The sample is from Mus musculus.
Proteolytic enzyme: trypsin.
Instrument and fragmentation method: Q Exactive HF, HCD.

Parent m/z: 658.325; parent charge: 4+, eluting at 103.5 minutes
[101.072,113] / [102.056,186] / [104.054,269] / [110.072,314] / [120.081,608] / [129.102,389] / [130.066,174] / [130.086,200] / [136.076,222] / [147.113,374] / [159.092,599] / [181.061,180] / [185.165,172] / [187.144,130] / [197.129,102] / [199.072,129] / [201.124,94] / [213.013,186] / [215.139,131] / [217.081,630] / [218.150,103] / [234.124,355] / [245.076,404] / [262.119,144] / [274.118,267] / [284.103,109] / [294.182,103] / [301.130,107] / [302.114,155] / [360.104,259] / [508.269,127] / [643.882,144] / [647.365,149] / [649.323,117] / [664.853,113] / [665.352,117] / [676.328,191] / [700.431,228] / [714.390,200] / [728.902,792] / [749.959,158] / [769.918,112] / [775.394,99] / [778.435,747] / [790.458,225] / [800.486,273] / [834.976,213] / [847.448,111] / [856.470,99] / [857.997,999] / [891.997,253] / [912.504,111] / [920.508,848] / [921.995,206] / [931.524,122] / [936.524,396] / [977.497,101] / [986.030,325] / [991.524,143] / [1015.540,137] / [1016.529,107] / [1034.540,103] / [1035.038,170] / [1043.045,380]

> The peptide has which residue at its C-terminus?
Lysine (K)

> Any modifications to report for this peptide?
No, there is none to report.

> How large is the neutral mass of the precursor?
The neutral mass is 2629.271 Da, from (m/z − 1.00728) × 4.

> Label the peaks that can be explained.
* 102.056 = imm E
* 104.054 = imm M
* 129.102 = y(1)-H2O
* 130.066 = y(2)-NH3++
* 130.086 = y(1)-NH3
* 136.076 = imm Y
* 147.113 = y(1)
* 159.092 = imm W
* 187.144 = int. TL-CO
* 197.129 = int. TL-H2O
* 215.139 = int. TL
* 217.081 = a(2)
* 245.076 = b(2)
* 274.118 = int. DW-CO
* 301.130 = int. WN
* 302.114 = int. DW
* 360.104 = b(3)
* 647.365 = y(10)++
* 728.902 = y(11)++
* 769.918 = y(12)-NH3++
* 778.435 = y(12)++
* 834.976 = y(13)++
* 891.997 = y(14)++
* 920.508 = y(15)++
* 986.030 = y(16)++
* 1034.540 = y(17)-NH3++
* 1035.038 = y(17)-NH3++ iso1
* 1043.045 = y(17)++

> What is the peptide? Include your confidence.
DEDWNMGNIVYTLTNRRYLEK
Probability: 0.99

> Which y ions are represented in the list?
y1, y10, y11, y12, y13, y14, y15, y16 and y17.

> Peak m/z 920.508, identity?
The peak at m/z 920.508 is y(15)++: the last 15 residues (GNIVYTLTNRRYLEK), charge 2+.

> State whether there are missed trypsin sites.
2 missed, following R16 and R17.

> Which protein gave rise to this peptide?
1,4-alpha-glucan-branching enzyme (Gbe1, Q9D6Y9), residues 452 to 472 (shared; other genes: 1).